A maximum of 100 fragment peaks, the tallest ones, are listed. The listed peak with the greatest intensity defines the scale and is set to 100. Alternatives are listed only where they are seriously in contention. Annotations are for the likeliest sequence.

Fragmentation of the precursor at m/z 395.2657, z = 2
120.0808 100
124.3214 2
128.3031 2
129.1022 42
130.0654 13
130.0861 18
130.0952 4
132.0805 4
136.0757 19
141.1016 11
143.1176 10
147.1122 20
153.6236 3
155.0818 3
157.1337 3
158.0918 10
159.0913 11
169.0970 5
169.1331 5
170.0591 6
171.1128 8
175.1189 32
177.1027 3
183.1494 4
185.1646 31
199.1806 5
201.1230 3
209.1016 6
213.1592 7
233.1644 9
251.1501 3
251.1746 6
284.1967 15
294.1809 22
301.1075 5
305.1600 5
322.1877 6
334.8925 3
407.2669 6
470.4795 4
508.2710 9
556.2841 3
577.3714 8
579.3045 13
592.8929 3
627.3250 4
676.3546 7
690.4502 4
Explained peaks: immonium F = 120.0808 | y1-H2O = 129.1022 | y1-NH3 = 130.0861 | internal IG-CO = 143.1176 | y1 = 147.1122 | internal IG = 171.1128 | a2 = 185.1646 | b2 = 213.1592 | internal IGI = 284.1967 | y2 = 294.1809 | y3 = 407.2669 | y5 = 577.3714 | y6 = 690.4502
Candidates:
1) VIGIIFK	95%
Chemical formula: C40H68N8O8
Bond coverage: 5 of 6

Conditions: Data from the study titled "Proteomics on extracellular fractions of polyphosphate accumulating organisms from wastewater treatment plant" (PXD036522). Sample details: organism: polyphosphate accumulating organism enrichment (Ca. Accumulibacter, Dechloromonas); material: extracellular polymeric substances of enrichment biomass; treatment: 13C-acetate labelling; medium: mineral medium with acetate and yeast extract; setting: anaerobic-aerobic sequencing batch reactor, end of aerobic phase; extract: alkaline EPS extraction (0.1 M NaOH, 80 °C). Digestion was done with trypsin. Instrument used: Q Exactive. Fragmentation used: HCD.